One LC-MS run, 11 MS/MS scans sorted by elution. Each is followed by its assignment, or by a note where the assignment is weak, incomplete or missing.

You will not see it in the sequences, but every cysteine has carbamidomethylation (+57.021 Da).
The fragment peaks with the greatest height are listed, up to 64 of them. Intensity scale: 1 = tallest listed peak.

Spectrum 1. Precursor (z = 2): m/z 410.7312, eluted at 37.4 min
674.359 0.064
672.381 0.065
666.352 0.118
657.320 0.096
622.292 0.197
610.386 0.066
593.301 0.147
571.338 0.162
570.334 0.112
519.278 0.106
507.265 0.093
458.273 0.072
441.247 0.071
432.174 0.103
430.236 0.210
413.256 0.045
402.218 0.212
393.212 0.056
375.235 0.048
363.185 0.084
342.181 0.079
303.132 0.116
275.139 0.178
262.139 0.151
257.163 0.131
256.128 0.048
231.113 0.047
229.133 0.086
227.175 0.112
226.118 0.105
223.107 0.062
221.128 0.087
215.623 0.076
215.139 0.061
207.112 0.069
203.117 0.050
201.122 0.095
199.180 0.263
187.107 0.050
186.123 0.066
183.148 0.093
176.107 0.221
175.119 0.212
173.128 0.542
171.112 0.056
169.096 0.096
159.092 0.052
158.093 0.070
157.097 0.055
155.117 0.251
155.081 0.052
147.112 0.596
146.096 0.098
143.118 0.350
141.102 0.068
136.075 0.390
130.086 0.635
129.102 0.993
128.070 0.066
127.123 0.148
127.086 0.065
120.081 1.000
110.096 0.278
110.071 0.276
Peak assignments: 120.081 [imm F], 127.123 [a1], 129.102 [y1-H2O], 130.086 [y1-NH3], 147.112 [y1], 155.117 [b1], 221.128 [b4-NH3++], 262.139 [y2], 342.181 [b3-NH3], 363.185 [y3], 402.218 [precursor-NH3++], 441.247 [b4-NH3], 458.273 [b4], 519.278 [y5], 657.320 [b6-NH3], 666.352 [y6], 674.359 [b6]
Peptide call: [+26.0157]-KFGVTDK (high, 90%)
Monoisotopic mass: 819.4491 Da
From protein: Phosphoglycerate kinase (DASC09_031200, A0AAV5QN90)

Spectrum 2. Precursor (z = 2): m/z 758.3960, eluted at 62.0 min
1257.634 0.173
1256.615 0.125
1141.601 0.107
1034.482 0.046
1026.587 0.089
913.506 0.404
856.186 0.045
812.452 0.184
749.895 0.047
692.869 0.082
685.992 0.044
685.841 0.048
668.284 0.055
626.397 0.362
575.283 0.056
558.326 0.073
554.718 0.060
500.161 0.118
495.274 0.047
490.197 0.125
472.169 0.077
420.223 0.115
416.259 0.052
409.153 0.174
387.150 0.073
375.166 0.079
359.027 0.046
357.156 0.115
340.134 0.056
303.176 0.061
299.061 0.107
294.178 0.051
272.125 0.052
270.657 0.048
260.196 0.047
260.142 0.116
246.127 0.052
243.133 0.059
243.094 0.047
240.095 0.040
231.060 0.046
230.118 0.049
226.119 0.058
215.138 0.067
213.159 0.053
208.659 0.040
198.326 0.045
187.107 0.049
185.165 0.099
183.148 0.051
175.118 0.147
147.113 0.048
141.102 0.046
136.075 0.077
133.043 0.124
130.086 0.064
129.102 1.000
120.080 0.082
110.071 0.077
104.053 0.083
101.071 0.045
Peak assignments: 101.071 [imm Q], 104.053 [imm M], 175.118 [y1], 260.142 [b2], 303.176 [y2], 357.156 [b3-H2O], 375.166 [b3], 416.259 [y3], 490.197 [b4], 626.397 [y5], 692.869 [y12++], 812.452 [y7], 913.506 [y8], 1026.587 [y9], 1141.601 [y10]
Peptide call: MKDDITGEPLIQR (very high, 99%)
Monoisotopic mass: 1514.7763 Da
From protein: Adenylate kinase (ADK1, A0AAV5QXF8)
Cleavage: one end was not made by the enzyme

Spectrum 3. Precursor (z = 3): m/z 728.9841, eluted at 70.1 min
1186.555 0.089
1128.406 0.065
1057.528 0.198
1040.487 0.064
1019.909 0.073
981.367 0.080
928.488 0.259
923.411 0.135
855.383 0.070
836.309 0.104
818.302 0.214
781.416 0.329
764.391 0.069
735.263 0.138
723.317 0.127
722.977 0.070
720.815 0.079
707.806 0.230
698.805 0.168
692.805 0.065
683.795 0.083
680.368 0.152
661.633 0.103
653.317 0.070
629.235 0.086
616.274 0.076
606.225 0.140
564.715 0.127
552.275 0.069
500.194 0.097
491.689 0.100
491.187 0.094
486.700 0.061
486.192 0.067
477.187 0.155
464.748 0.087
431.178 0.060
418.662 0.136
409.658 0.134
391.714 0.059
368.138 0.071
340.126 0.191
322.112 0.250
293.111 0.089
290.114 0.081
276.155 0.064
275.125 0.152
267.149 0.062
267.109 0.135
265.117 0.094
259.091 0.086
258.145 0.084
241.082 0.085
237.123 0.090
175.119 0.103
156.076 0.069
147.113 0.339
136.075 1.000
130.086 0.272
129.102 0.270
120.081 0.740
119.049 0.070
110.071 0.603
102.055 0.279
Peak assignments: 102.055 [imm E], 110.071 [imm H], 120.081 [imm F], 129.102 [y1-H2O], 130.086 [y1-NH3], 136.075 [imm Y], 147.113 [y1], 237.123 [int. TY-CO], 241.082 [int. EE-H2O], 258.145 [y2-H2O], 259.091 [int. EE], 265.117 [int. TY], 267.109 [int. HE], 275.125 [int. HH], 276.155 [y2], 293.111 [int. YE], 322.112 [b3-H2O], 340.126 [b3], 368.138 [b6++], 409.658 [b7-H2O++], 418.662 [b7++], 464.748 [y7++], 477.187 [b4], 491.187 [b8-H2O++], 491.689 [b8-H2O++ iso1], 500.194 [b8++], 564.715 [b9++], 606.225 [b5], 629.235 [b10++], 661.633 [y15+++], 680.368 [y5], 722.977 [precursor-H2O+++], 723.317 [precursor-NH3+++], 735.263 [b6], 764.391 [y6-NH3], 781.416 [y6], 818.302 [b7-H2O], 836.309 [b7], 923.411 [y14++], 928.488 [y7], 981.367 [b8-H2O], 1019.909 [b16++], 1040.487 [y8-NH3], 1057.528 [y8], 1128.406 [b9], 1186.555 [y9]
Peptide call: SDHHEETYEEFTTRFEK (very high, 99%)
Monoisotopic mass: 2183.9396 Da
From protein: Cytochrome c oxidase subunit 6, mitochondrial (DASC09_018970, A0AAV5QIE4)
Cleavage: one end was not made by the enzyme

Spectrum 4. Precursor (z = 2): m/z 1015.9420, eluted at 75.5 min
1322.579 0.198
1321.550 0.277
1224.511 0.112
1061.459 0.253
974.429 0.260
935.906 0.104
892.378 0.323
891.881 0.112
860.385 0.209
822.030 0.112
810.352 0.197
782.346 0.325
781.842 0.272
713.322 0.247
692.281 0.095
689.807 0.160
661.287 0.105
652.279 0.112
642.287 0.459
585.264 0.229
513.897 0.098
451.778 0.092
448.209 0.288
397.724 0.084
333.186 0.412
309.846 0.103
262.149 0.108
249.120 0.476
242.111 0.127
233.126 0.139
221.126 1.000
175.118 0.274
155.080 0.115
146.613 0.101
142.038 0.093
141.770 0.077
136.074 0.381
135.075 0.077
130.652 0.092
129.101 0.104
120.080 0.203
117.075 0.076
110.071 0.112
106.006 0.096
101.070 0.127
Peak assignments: 101.070 [imm Q], 129.101 [y1-H2O], 136.074 [imm Y], 448.209 [y4], 661.287 [b11-NH3++], 692.281 [y6], 892.378 [y8]
Peptide call: KQWEVSCYGSIDEGDEK selected as M+1 (low, 45%)

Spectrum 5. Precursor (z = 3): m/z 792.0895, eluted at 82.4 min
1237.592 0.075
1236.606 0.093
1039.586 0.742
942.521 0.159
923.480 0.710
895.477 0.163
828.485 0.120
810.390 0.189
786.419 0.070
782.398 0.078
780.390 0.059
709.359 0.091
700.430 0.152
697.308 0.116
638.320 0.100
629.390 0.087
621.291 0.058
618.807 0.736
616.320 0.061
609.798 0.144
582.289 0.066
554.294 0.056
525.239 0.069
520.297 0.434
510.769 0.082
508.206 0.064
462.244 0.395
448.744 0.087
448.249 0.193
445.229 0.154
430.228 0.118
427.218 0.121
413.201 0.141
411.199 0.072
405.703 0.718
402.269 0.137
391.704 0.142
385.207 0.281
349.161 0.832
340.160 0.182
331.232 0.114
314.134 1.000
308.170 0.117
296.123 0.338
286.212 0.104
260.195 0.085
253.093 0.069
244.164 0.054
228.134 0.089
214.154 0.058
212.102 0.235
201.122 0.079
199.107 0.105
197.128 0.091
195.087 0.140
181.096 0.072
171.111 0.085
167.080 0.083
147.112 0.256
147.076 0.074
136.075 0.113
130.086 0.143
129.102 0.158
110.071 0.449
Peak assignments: nothing assigned
Peptide call: unknown

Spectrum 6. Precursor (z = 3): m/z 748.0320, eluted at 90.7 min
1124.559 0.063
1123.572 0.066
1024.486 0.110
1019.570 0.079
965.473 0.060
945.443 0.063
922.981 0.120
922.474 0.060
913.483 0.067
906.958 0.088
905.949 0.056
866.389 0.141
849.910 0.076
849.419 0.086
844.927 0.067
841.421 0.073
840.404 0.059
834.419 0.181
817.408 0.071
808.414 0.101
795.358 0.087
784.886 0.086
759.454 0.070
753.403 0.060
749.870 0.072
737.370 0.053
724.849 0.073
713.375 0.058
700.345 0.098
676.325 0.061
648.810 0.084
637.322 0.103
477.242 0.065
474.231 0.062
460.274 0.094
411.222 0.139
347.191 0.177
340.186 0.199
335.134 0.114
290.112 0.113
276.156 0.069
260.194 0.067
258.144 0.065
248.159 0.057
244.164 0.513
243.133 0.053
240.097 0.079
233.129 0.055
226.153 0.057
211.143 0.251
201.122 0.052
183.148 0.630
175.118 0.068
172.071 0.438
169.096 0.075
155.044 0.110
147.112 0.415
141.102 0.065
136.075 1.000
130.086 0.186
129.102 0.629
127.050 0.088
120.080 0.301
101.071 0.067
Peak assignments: 129.102 [y1-H2O], 130.086 [y1-NH3], 136.075 [imm Y], 147.112 [y1], 155.044 [b2-NH3], 172.071 [b2], 258.144 [y2-H2O], 276.156 [y2], 335.134 [b3], 340.186 [int. PIE], 347.191 [y3], 411.222 [int. PIEA], 460.274 [y4], 784.886 [y14++], 840.404 [y15-H2O++], 849.419 [y15++], 905.949 [y16++], 1019.570 [y9]
Peptide call: GNYPIEAVTM[+15.9949]MHHTALLAEK (low, 50%); else GNYPIEAVTMM[+15.9949]HHTALLAEK (low, 50%)
The peaks do not settle the modification site.
From protein: Pyruvate kinase (DASC09_000290, A0AAV5QDD5)

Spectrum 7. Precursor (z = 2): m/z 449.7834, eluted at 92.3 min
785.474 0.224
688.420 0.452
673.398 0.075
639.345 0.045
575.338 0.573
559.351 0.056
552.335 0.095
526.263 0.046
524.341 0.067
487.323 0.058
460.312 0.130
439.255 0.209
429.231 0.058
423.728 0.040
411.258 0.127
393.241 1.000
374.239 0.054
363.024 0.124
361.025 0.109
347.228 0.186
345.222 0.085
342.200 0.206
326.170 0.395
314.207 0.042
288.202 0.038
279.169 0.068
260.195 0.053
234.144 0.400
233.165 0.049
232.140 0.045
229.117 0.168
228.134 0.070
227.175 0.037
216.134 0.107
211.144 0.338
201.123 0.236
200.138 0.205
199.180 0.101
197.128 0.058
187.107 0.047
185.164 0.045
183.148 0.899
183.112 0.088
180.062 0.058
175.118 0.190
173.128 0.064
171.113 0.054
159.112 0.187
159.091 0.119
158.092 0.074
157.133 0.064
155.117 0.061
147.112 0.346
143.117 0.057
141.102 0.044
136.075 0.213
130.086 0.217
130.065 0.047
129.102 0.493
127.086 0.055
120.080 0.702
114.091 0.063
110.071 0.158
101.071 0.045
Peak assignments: 129.102 [y1-H2O], 130.086 [y1-NH3], 147.112 [y1], 173.128 [int. IS-CO], 183.112 [int. IS-H2O], 183.148 [a2], 197.128 [int. PV], 199.180 [int. II-CO], 201.123 [int. IS], 211.144 [b2], 216.134 [y2-H2O], 227.175 [int. II], 229.117 [int. VE], 234.144 [y2], 314.207 [int. IIS], 326.170 [int. PVE], 342.200 [int. VEI], 347.228 [y3], 393.241 [y7++], 411.258 [a4], 439.255 [b4], 460.312 [y4], 524.341 [a5], 552.335 [b5], 688.420 [y6], 785.474 [y7]
Peptide call: LPVEIISK (high, 85%)
Monoisotopic mass: 897.5535 Da

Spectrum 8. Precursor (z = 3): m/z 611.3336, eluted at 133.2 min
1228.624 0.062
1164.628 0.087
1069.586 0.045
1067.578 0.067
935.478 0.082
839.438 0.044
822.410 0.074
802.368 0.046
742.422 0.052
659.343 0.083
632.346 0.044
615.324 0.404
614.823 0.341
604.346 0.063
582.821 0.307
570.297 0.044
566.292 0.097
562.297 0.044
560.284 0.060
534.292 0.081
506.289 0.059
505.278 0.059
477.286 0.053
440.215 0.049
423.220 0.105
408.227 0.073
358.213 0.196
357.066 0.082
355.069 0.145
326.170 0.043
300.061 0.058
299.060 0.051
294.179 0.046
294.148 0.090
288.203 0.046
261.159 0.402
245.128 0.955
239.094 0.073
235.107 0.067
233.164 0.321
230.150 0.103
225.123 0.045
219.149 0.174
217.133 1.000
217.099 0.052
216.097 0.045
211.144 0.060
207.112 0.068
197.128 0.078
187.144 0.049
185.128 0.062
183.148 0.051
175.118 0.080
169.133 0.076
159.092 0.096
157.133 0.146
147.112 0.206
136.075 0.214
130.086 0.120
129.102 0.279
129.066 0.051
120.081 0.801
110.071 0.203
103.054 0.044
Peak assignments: 110.071 [imm H], 120.081 [imm F], 129.102 [y1-H2O], 130.086 [y1-NH3], 136.075 [imm Y], 147.112 [y1], 169.133 [int. VP-CO], 183.148 [int. PL-CO], 197.128 [int. VP], 211.144 [int. PL], 217.133 [a2], 230.150 [y2-CH4SO], 233.164 [int. FI-CO], 245.128 [b2], 261.159 [int. FI], 294.148 [y2], 294.179 [int. VPP], 326.170 [int. PLD], 358.213 [b3], 408.227 [int. FIF], 423.220 [int. PPLD], 477.286 [a4], 505.278 [b4], 534.292 [y9-CH4SO++], 560.284 [int. PPLDH], 562.297 [int. PLDHV], 566.292 [y9++], 570.297 [y4], 582.821 [y10-CH4SO++], 604.346 [b5], 614.823 [y10++], 615.324 [y10++ iso1], 742.422 [y6-CH4SO], 1067.578 [y9-CH4SO], 1228.624 [y10]
Peptide call: PFIFVPPLDHVYLM[+15.9949]K (very high, 99%)
Monoisotopic mass: 1830.9743 Da
From protein: Histone-lysine N-methyltransferase SET5 (DASC09_051480, A0AAV5QSM3)

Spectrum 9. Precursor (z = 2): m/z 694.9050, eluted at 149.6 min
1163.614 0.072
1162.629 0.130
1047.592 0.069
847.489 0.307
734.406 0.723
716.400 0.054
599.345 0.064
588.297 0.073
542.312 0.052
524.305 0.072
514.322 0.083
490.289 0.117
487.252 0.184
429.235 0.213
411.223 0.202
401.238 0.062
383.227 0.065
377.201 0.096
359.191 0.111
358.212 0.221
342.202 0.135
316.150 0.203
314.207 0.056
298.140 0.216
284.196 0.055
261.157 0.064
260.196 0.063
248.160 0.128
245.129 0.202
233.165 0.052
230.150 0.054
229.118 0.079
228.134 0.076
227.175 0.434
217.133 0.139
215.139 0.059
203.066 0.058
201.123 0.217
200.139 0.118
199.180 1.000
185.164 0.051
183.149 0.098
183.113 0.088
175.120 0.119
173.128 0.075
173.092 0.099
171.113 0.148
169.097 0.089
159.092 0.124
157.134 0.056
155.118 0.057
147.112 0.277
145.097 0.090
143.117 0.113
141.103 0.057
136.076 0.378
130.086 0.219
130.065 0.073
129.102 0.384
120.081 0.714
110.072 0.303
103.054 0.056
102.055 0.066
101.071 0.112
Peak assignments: nothing assigned
Peptide call: no peptide assigned

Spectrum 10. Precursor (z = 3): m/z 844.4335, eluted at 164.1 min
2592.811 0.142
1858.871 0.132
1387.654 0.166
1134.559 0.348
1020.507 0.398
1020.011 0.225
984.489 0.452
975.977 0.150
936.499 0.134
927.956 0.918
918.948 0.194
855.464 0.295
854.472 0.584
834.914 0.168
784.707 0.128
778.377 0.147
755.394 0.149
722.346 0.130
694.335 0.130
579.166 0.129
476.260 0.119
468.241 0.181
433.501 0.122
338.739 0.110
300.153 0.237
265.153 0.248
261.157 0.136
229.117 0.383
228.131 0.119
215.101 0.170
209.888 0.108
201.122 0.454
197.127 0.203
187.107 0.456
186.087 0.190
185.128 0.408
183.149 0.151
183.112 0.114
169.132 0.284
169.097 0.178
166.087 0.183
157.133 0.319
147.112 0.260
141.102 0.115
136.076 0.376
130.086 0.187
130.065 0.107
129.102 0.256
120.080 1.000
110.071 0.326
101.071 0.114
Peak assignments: 110.071 [imm H], 120.080 [imm F], 141.102 [int. PA-CO], 157.133 [int. LA-CO], 166.087 [y1], 169.097 [int. PA], 185.128 [int. LA], 187.107 [int. DV-CO], 201.122 [a2], 215.101 [int. DV], 229.117 [b2], 265.153 [y2], 300.153 [int. IAD], 468.241 [int. PAIAD], 694.335 [b13++], 722.346 [b7], 778.377 [b15++], 834.914 [b16++], 918.948 [b18-H2O++], 927.956 [b18++], 984.489 [b19++], 1020.011 [b20++], 1020.507 [b20++ iso1], 1387.654 [b13]
Peptide call: EVLAGHDGTWIAHPAIADIALDVF (high, 90%)
Monoisotopic mass: 2530.2856 Da
From protein: Malate synthase (DASC09_033180, A0AAV5QMI8)
Cleavage: one end was not made by the enzyme

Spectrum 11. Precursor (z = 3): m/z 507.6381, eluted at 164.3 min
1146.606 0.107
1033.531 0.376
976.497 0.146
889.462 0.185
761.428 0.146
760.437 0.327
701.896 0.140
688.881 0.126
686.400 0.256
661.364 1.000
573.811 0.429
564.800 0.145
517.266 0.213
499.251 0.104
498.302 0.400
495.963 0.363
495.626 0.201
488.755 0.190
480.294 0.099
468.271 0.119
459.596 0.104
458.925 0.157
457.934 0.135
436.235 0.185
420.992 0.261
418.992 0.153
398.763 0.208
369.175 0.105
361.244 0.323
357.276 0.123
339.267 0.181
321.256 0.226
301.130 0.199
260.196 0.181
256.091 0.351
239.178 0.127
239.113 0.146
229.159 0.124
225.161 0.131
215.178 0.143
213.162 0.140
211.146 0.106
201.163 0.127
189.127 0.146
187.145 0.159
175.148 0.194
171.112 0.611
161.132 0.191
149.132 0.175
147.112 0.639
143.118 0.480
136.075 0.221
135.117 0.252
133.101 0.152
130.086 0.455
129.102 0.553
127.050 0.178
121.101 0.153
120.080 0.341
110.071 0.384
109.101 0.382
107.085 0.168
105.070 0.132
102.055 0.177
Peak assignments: nothing assigned
Peptide call: no confident match

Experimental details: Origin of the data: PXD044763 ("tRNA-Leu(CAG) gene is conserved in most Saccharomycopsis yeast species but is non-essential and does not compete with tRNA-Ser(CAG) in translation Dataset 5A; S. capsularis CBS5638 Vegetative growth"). Organism of origin: Saccharomycopsis capsularis. Recorded for this sample: strain: CBS5638; material: cells; time: 3 days (vegetative growth); medium: YPD agar. Digestion of the proteins employed trypsin. The spectra come from Q Exactive, and fragmentation was by HCD.